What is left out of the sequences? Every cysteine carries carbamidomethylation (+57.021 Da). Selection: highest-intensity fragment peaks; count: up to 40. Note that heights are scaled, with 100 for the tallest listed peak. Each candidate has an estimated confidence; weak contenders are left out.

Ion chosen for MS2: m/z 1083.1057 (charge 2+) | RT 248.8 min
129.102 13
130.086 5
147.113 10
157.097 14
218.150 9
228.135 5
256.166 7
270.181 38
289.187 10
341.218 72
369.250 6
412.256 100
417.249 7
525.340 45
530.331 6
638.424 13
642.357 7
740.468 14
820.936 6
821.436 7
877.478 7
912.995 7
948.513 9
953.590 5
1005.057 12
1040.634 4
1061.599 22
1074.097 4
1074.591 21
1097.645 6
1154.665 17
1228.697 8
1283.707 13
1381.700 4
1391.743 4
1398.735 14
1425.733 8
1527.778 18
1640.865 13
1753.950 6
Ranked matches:
1) (carb)-LLAALLEDEGGSGRPLLQAAK | 99%
Mods: carbamylation on the N-terminus
Calculated mass: 2164.1852 Da
Bonds covered: 17 of 20
Protein match: Talin-1 (TLN1, Q9Y490)
Location: 593-613
Taxon: Homo sapiens
Precursor neutral mass: 2164.197 Da
Order not shown by the fragments: G11-S12, G13-R14, P15-L16
Identified fragments:
129.102 13 a1+
130.086 5 y1-NH3+
147.113 10 y1+
157.097 14 b1+
218.150 9 y2+
228.135 5 n/a
256.166 7 int(LAA)
270.181 38 b2+
289.187 10 y3+
341.218 72 b3+
369.250 6 int(LAAL)
412.256 100 b4+
417.249 7 y4+
525.340 45 b5+
530.331 6 y5+
638.424 13 b6+
642.357 7 y13++
740.468 14 y7+
820.936 6 y16++
821.436 7 y16++ 13C
877.478 7 y17++
912.995 7 y18++
948.513 9 y19++
953.590 5 y9+
1005.057 12 y20++
1040.634 4 n/a
1061.599 22 n/a
1074.097 4 prec-H2O++
1074.591 21 prec-NH3++
1097.645 6 y11+
1154.665 17 y12+
1228.697 8 n/a
1283.707 13 y13+
1381.700 4 y14-NH3+
1391.743 4 n/a
1398.735 14 y14+
1425.733 8 b14+
1527.778 18 y15+
1640.865 13 y16+
1753.950 6 y17+

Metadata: In terms of species, the sample is from Homo sapiens. Recorded for this sample: material: cell line; strain: KURAMOCHI. The peptides result from digestion with trypsin. Fragmentation was carried out by HCD.